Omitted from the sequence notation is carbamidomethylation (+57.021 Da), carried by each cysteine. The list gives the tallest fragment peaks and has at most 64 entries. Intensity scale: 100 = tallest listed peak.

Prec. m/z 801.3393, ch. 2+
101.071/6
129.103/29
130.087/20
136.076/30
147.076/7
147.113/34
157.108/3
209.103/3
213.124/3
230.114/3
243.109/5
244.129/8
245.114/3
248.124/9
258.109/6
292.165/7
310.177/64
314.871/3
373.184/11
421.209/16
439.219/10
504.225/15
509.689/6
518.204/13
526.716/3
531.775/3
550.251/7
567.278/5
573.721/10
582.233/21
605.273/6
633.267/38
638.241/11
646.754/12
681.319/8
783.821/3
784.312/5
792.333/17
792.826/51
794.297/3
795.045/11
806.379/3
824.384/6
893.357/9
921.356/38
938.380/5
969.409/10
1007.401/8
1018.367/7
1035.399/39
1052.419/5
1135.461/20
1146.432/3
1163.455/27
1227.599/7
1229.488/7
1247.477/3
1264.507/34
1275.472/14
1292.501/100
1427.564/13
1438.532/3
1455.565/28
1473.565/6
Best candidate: RSEMECQNQEYK, near certain, 99%
Mass error: +1.9 ppm
Matched intensity: 89%
Taxon: Homo sapiens
Measured neutral mass: 1600.664 Da
Order taken from the database: R1-E3, C6-Q7
Ions assigned: imm(Q) (101.071); y1-H2O+ (129.103); y1-NH3+ (130.087); imm(Y) (136.076); y1+ (147.113); internal-QE-CO (230.114); internal-QN (243.109); internal-QE (258.109); y2-H2O+ (292.165); y2+ (310.177); b3+ (373.184); y3-H2O+ (421.209); y3+ (439.219); b4+ (504.225); b8-NH3++ (509.689); b8++ (518.204); y4-NH3+ (550.251); y4+ (567.278); b9-NH3++ (573.721); b9++ (582.233); a5+ (605.273); b5+ (633.267); b10-NH3++ (638.241); b10++ (646.754); y5+ (681.319); precursor-H2O++ (792.333); precursor-NH3++ (792.826); a7+ (893.357); b7+ (921.356); y7+ (969.409); a8+ (1007.401); b8-NH3+ (1018.367); b8+ (1035.399); a9+ (1135.461); b9-NH3+ (1146.432); b9+ (1163.455); y9+ (1229.488); a10+ (1264.507); b10-NH3+ (1275.472); b10+ (1292.501); y11-H2O+ (1427.564); b11-NH3+ (1438.532); b11+ (1455.565)

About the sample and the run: This one is from Homo sapiens. Sample details: material: stimulated saliva; extract: LysC and trypsin digest; method: nano-LC C18 reversed phase, Q Exactive HF, top12 DDA HCD. Fragmented using HCD.